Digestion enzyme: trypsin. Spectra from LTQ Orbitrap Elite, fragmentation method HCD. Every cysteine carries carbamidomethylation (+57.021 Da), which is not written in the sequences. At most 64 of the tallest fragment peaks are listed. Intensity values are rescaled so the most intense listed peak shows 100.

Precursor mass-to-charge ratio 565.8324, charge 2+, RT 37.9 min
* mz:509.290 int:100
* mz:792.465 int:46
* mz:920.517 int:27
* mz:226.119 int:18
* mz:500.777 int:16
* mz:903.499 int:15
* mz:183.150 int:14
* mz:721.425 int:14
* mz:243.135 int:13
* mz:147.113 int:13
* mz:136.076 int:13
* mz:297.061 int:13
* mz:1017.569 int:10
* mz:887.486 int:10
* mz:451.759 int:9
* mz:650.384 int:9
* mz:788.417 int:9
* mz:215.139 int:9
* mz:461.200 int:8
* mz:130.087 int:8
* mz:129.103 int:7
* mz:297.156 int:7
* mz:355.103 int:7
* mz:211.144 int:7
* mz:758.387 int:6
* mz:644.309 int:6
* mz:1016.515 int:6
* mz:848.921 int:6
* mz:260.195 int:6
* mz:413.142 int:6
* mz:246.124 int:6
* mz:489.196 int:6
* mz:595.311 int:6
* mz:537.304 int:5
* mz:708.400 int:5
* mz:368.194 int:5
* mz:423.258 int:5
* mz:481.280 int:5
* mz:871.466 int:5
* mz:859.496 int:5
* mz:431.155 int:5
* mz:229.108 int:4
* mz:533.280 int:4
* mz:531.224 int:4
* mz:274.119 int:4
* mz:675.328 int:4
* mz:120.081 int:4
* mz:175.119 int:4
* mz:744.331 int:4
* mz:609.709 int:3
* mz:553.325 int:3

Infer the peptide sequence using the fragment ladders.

Given a precursor m/z of 565.8324 and a charge of 2+, the neutral mass equals 1129.650 Da.

Series: y; read from: C-terminus; start: water plus a proton (19.018):
y1 147.113: +128.095 = K
y2 260.195: +113.082 = L/I
y3 423.258: +163.063 = Y
y4 537.304: +114.046 = N
y5 650.384: +113.080 = L/I
y6 721.425: +71.041 = A
y7 792.465: +71.040 = A
y8 920.517: +128.052 = Q
y9 1017.569: +97.052 = P
Gap between the last y ion and the whole peptide (MH+): 113.09 = L/I

From a start of one proton (1.007), the b ions read from the N-terminal end:
b2 211.144: +210.137 = maybe L/I + P; order not shown
b? 481.280: +270.136 = maybe N + R; order not shown
b? 708.400: +227.120 = maybe A + R, or L/I + N, or Q + V; order not shown
b? 871.466: +163.066 = Y
Last b -> MH+ - H2O (whole peptide): 241.18 = maybe K + L/I; order not shown

Spectrum assigned to LPQAALNYIK (calc. 1129.650 Da). These steps cannot tell L from I.

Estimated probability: 99%
Matched peaks:
- y1, 147.113
- y2, 260.195
- y3, 423.258
- y4, 537.304
- y5, 650.384
- y6, 721.425
- y7, 792.465
- y8, 920.517
- y9, 1017.569
- y9^2, 509.290
- b2, 211.144
- b5, 481.280
- b7, 708.400
- b8, 871.466
- y1-H2O, 129.103
- y1-NH3, 130.087
- y8-NH3, 903.499
- y9-NH3^2, 500.777
- a2, 183.150
- int(PQ), 226.119
- int(PQA), 297.156
- int(PQAA), 368.194
- imm Y, 136.076